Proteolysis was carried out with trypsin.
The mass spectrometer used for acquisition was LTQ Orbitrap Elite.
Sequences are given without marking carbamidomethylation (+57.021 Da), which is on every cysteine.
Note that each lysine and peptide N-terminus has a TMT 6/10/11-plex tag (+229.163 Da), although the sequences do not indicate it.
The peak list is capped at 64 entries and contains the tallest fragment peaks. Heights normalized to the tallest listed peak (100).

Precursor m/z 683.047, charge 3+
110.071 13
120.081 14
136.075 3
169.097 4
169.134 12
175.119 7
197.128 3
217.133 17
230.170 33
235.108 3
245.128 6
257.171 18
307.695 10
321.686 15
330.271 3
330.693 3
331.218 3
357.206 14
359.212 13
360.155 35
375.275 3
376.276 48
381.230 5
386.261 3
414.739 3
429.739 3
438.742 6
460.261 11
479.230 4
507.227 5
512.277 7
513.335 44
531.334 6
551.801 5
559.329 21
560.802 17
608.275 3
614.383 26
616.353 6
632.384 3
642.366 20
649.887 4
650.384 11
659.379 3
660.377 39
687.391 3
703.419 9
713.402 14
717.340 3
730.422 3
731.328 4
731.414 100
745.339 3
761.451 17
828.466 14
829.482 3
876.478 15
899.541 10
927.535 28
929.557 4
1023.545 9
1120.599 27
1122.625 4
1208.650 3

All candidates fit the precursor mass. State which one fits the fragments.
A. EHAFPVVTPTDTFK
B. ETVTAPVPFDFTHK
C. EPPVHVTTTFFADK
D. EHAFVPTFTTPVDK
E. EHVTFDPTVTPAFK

Best fit: B
The b and y ion matches total 2 for A, 20 for B, 2 for C, 2 for D and 2 for E.

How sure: very high, 99%
Identified fragments:
m/z 110.071: Imm-H
m/z 120.081: Imm-F
m/z 169.097: int AP
m/z 169.134: int PV-CO
m/z 197.128: int PV
m/z 217.133: int PF-CO
m/z 230.170: tag ion
m/z 245.128: int PF
m/z 257.171: y2^2
m/z 307.695: y3^2
m/z 331.218: a1
m/z 359.212: b1
m/z 360.155: int PFD
m/z 376.276: y1
m/z 381.230: y4^2
m/z 429.739: y5-H2O^2
m/z 438.742: y5^2
m/z 460.261: b2
m/z 507.227: int PFDF
m/z 512.277: y6^2
m/z 513.335: y2
m/z 531.334: a3
m/z 551.801: y7-H2O^2
m/z 559.329: b3
m/z 560.802: y7^2
m/z 608.275: int PFDFT
m/z 614.383: y3
m/z 632.384: a4
m/z 642.366: b4-H2O
m/z 660.377: b4
m/z 703.419: a5
m/z 713.402: b5-H2O
m/z 731.414: b5
m/z 761.451: y4
m/z 828.466: b6
m/z 876.478: y5
m/z 899.541: a7
m/z 927.535: b7
m/z 1023.545: y6
m/z 1120.599: y7